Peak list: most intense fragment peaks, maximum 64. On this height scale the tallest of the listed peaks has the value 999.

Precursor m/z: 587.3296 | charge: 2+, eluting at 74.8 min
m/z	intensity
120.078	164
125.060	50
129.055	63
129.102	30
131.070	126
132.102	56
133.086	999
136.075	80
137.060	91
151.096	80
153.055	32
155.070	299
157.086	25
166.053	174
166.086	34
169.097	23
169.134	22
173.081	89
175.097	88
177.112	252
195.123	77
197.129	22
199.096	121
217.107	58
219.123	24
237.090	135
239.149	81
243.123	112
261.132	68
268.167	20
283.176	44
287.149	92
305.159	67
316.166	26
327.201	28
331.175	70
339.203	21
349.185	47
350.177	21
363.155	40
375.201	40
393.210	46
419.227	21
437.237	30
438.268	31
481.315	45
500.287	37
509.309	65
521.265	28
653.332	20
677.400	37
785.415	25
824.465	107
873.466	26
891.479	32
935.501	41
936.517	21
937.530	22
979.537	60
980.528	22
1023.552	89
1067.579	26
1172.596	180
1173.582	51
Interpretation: APVAGLPAFLAM[Oxidation]
Estimated confidence: probable
Runners-up: nothing close
Modified residues: oxidation on M12
Elemental formula: C55H88N12O14S
Calculated monoisotopic mass: 1172.6264 Da
Mass error: +15.6 ppm
Explained intensity: 13%
Backbone bonds with an ion: 8 of 11
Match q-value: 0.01
Source protein: Transmembrane protein 187 (TMEM187, Q14656)
Protein positions: 43-54
Protein's organism: Homo sapiens
Precursor neutral mass: 1172.645 Da
Order taken from the database: A1-P2, G5-L6, P7-A8
Fragment ions:
166.053,y1
169.097,b2
237.090,y2
268.167,b3
339.203,b4
350.177,y3
481.315,a6
509.309,b6
677.400,b8
824.465,b9

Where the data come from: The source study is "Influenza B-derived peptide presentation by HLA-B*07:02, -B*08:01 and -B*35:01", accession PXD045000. The biological source of the sample is Homo sapiens. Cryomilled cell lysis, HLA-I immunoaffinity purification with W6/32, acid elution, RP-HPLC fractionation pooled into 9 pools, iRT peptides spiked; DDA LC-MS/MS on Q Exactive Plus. The sample: strain: C1R.B*35:01; material: B-lymphoblastoid cells; genotype: transfected with HLA-B*35:01; treatment: uninfected; extract: HLA class I peptides immunopurified with W6/32 antibody; fraction: pool 9. Note that the peptides were measured with no protease digestion.